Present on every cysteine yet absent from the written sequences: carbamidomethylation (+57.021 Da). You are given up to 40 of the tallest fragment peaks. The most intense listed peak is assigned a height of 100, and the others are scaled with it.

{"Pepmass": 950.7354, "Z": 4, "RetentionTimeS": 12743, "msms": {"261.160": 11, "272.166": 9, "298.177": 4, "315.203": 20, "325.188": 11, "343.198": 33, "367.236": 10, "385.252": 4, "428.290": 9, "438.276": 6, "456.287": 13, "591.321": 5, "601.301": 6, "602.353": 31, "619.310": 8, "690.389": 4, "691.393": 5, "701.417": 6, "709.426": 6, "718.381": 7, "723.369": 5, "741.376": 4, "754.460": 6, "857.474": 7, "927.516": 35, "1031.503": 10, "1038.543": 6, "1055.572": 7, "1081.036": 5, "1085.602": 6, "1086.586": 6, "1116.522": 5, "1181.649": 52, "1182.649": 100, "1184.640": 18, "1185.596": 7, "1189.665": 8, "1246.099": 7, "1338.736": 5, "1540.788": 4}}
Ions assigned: 602.353 = y6, 701.417 = y7 +V, 927.516 = y9 +PE, 1055.572 = y10 +Q, 1031.503 = y18++, 1081.036 = y19++ +V, 1246.099 = y22++ +SNE, 343.198 = b4, 456.287 = b5 +L, 709.426 = b8 +PGV, 1038.543 = y10-NH3, 325.188 = b4-H2O, 438.276 = b5-H2O, 315.203 = a4, 428.290 = a5, 367.236 = int(LPGV)
Rank 1: ASAILPGVLGSETLSNEVFQESEEEKQPEVPSSLAK, 90%
Modified residues: none
Monoisotopic mass: 3798.9051 Da
Error: +1.9 ppm
Share of listed intensity explained: 42%
Bonds covered: 10 of 35
From protein: Protein Niban 1 (NIBAN1, Q9BZQ8)
Position in protein: 601-636
Organism: Homo sapiens
Observed mass: 3798.912 Da
Residues whose order the peaks leave open: A1-I4, P6-V8, L9-L14, S15-E17, F19-K26, P28-E29, P31-K36

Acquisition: Organism: Homo sapiens. Sample conditions: material: cell line; strain: JHOS2. The protein sample was treated with trypsin for digestion. Acquired with HCD fragmentation.